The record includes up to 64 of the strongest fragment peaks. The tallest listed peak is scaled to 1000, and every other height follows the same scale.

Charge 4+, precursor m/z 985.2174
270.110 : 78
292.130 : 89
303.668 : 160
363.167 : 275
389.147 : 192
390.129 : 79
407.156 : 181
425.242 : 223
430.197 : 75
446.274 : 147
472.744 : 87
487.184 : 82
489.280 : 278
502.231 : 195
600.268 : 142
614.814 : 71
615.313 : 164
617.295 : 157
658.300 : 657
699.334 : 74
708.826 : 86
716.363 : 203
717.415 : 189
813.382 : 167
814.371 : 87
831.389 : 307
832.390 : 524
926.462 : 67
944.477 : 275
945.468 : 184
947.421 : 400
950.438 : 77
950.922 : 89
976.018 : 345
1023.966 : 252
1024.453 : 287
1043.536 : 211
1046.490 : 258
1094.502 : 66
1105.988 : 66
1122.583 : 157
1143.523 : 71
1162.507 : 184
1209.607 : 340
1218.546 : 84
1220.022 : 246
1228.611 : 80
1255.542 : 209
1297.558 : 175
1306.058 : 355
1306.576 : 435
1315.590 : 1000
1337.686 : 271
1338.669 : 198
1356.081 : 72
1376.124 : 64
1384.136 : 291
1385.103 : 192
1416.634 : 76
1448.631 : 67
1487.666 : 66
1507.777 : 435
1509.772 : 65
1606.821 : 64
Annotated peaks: nothing assigned
ID: none found

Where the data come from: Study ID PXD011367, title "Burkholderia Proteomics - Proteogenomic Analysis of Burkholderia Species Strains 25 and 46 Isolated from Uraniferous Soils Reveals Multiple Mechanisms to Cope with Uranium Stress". Organism of origin: Burkholderia sp. H5.7(2011). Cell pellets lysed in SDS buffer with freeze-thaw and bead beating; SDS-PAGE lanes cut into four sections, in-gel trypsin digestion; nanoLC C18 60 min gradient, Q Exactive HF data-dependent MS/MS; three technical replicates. Sample details: strain: SRS-46; genome: SAMN08567954; material: cells; treatment: uranyl nitrate; dose: 1000 µM uranium; time: 1 day; medium: 4 M medium with 0.04% yeast extract. Proteins were cut into peptides with trypsin.